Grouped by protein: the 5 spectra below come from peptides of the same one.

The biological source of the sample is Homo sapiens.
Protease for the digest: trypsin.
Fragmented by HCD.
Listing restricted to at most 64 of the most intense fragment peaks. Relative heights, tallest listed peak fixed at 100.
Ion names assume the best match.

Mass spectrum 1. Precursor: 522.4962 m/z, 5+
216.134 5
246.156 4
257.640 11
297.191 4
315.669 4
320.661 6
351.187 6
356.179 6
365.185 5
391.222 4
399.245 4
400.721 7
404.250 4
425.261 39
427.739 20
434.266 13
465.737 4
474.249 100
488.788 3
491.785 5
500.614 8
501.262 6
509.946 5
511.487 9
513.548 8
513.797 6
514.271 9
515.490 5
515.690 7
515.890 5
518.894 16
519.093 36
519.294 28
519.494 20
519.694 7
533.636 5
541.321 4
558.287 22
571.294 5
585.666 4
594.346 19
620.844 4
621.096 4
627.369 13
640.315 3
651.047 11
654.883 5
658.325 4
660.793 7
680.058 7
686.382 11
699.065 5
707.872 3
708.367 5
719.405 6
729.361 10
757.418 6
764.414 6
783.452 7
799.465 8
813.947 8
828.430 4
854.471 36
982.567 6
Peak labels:
- y4+, 501.26
- y5+, 558.29
- y6+, 686.38
- y7+, 757.42
- y8+, 854.47
- y8++, 427.74
- y9+, 982.57
- y9++, 491.79
- y10++, 541.32
- y12++, 654.88
- y13++, 719.41
- y14++, 783.45
- y16+++, 594.35
- y17+++, 627.37
- y18+++, 651.05
- y19+++, 680.06
- y20+++, 699.07
- b3+, 399.25
- b4+, 514.27
- b4++, 257.64
- b5+, 571.29
- b6+, 658.33
- b7+, 729.36
- b7++, 365.19
- b8+, 828.43
- b11+++, 391.22
- b13++, 707.87
- b14++, 764.41
- b14+++, 509.95
- b15++, 813.95
- b16+++, 585.67
- b6-H2O+, 640.32
- b6-H2O++, 320.66
- b7-H2O++, 356.18
- prec-H2O^5, 518.89
- prec-NH3^5, 519.09
- internal-SK, 216.13
- internal-KPA, 297.19
- prec-NH3^5 13C, 519.29
- prec-NH3^5 13C2, 519.49
- prec-NH3^5 13C3, 519.69
- b13++ 13C, 708.37
Call: RKNDGSAVSKKENIVKPAKGPQEK, probability 0.99

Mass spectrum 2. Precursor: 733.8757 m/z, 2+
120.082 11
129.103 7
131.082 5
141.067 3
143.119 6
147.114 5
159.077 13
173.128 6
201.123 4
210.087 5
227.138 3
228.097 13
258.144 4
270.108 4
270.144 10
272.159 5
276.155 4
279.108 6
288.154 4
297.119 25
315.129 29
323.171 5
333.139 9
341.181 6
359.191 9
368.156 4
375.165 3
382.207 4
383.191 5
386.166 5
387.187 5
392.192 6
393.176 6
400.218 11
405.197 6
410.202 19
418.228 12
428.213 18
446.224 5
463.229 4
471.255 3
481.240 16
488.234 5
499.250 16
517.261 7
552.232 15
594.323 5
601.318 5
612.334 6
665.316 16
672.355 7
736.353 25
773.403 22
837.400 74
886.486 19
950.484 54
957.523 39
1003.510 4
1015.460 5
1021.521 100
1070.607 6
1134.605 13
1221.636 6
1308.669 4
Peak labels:
- y1+, 147.11
- y2+, 276.16
- y3+, 405.20
- y4+, 552.23
- y5+, 665.32
- y6+, 736.35
- y7+, 837.40
- y8+, 950.48
- y9+, 1021.52
- y10+, 1134.61
- y11+, 1221.64
- y12+, 1308.67
- b2+, 159.08
- b4+, 333.14
- b5+, 446.22
- b6+, 517.26
- y1-H2O+, 129.10
- y2-H2O+, 258.14
- y3-H2O+, 387.19
- y4-CH4SO+, 488.23
- y5-CH4SO+, 601.32
- y6-CH4SO+, 672.36
- y7-CH4SO+, 773.40
- y7-H2O++, 410.20
- y8-CH4SO+, 886.49
- y9-CH4SO+, 957.52
- y9-H2O+, 1003.51
- y10-CH4SO+, 1070.61
- b2-H2O+, 141.07
- b3-H2O+, 228.10
- b4-H2O+, 315.13
- b5-H2O+, 428.21
- b6-H2O+, 499.25
- b7-H2O+, 612.33
- a2+, 131.08
- a5+, 418.23
- internal-SI-CO, 173.13
- internal-SI, 201.12
- internal-SSI-H2O, 270.14
- internal-SIA, 272.16
- internal-SSI, 288.15
- internal-SSIA, 359.19
Call: GTSSIAITALM[Oxidation]EEK, probability 0.99

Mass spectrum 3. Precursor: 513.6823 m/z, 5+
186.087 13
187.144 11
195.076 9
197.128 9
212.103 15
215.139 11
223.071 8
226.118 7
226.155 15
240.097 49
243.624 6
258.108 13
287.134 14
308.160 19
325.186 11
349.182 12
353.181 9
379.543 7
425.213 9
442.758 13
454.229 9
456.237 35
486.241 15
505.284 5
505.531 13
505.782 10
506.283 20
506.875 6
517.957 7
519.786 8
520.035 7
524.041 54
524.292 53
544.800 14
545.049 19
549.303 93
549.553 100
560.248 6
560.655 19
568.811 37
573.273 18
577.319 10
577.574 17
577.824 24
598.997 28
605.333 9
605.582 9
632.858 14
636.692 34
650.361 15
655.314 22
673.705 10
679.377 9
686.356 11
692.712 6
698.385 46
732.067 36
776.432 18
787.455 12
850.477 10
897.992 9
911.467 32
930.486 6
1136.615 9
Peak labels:
- y3+, 349.18
- y4+, 486.24
- y4++, 243.62
- y5+, 573.27
- y6+, 686.36
- y8+, 911.47
- y8++, 456.24
- y10+, 1136.62
- y10++, 568.81
- y10+++, 379.54
- y11++, 632.86
- y14++, 776.43
- y14+++, 517.96
- y15+++, 560.66
- y16++, 897.99
- y16+++, 599.00
- y17+++, 636.69
- y18+++, 679.38
- y19+++, 698.39
- y20+++, 732.07
- b2+, 258.11
- b2-H2O+, 240.10
- b3-H2O+, 353.18
- b4-H2O+, 454.23
- internal-TGQ, 287.13
- internal-LSHS, 425.21
Call: EQITGQIDKSTVKPKPQLSHSSR, probability 0.99

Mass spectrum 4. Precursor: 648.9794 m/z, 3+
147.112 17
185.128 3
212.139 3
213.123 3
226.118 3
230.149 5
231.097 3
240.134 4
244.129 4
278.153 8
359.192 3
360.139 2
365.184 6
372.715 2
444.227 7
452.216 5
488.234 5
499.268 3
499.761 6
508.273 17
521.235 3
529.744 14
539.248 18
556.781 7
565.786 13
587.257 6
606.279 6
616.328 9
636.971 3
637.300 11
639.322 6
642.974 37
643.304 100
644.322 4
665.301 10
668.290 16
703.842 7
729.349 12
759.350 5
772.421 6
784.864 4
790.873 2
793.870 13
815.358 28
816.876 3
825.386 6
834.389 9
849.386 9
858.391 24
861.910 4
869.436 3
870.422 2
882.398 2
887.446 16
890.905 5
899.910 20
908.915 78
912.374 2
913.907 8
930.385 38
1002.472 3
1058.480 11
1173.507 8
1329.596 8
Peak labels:
- y1+, 147.11
- y2+, 278.15
- y3+, 365.18
- y4+, 452.22
- y5+, 539.25
- y6+, 668.29
- y7+, 815.36
- y8+, 930.39
- y9+, 1058.48
- y9++, 529.74
- y10+, 1173.51
- y10++, 587.26
- y12+, 1329.60
- y12++, 665.30
- y13++, 729.35
- y14++, 793.87
- y15++, 858.39
- y16++, 908.92
- y16+++, 606.28
- b2+, 230.15
- b3+, 359.19
- b4+, 488.23
- b5+, 616.33
- b7+, 772.42
- b8+, 887.45
- b8++, 444.23
- b9++, 508.27
- b10++, 565.79
- b11++, 639.32
- b12++, 703.84
- b14++, 790.87
- b15++, 834.39
- b16++, 899.91
- y5-H2O+, 521.24
- y8-H2O+, 912.37
- y14-H2O++, 784.86
- y15-H2O++, 849.39
- b2-H2O+, 212.14
- b2-NH3+, 213.12
- b8-H2O+, 869.44
- b8-NH3+, 870.42
- b9-H2O++, 499.27
- b9-NH3++, 499.76
- b10-H2O++, 556.78
- b15-H2O++, 825.39
- b16-H2O++, 890.91
- prec-H2O+++, 642.97
- prec-NH3+++, 643.30
- internal-TE, 231.10
- internal-DK, 244.13
- internal-TEE, 360.14
Call: KTEEKGVDKDFESSSMK, probability 0.99

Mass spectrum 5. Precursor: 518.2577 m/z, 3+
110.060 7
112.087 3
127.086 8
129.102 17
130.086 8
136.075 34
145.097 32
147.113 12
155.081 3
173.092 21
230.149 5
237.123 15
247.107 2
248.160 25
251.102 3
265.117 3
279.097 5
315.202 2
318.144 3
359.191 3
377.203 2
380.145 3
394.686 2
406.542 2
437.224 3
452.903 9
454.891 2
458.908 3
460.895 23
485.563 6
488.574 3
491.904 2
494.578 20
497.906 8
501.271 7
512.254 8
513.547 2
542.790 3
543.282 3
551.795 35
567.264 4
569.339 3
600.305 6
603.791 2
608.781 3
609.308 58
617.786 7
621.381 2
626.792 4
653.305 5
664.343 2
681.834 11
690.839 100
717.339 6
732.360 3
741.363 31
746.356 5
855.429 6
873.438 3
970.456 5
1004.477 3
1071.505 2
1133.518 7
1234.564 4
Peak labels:
- y1+, 147.11
- y2+, 248.16
- y3+, 377.20
- y6+, 717.34
- y7+, 873.44
- y7++, 437.22
- y8++, 501.27
- y9++, 551.80
- y10++, 609.31
- y10+++, 406.54
- y11++, 690.84
- y11+++, 460.90
- y12++, 741.36
- y12+++, 494.58
- b2+, 173.09
- b11++, 653.31
- y1-H2O+, 129.10
- y1-NH3+, 130.09
- y2-H2O+, 230.15
- y3-H2O+, 359.19
- y7-H2O+, 855.43
- y9-H2O++, 542.79
- y9-NH3++, 543.28
- y10-H2O++, 600.31
- y11-H2O++, 681.83
- y12-H2O++, 732.36
- b2-H2O+, 155.08
- b3-H2O+, 318.14
- a2+, 145.10
- prec-H2O+++, 512.25
- internal-TY-CO, 237.12
- internal-TY-H2O, 247.11
- internal-YD-CO, 251.10
- internal-TY, 265.12
- internal-YD, 279.10
- internal-TYD, 380.15
- imm(R-NH3), 112.09
- imm(Y), 136.08
Call: ATYDTKRPNEETK, probability 0.99

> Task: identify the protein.
E3 ubiquitin-protein ligase RBBP6 (RBBP6, Q7Z6E9).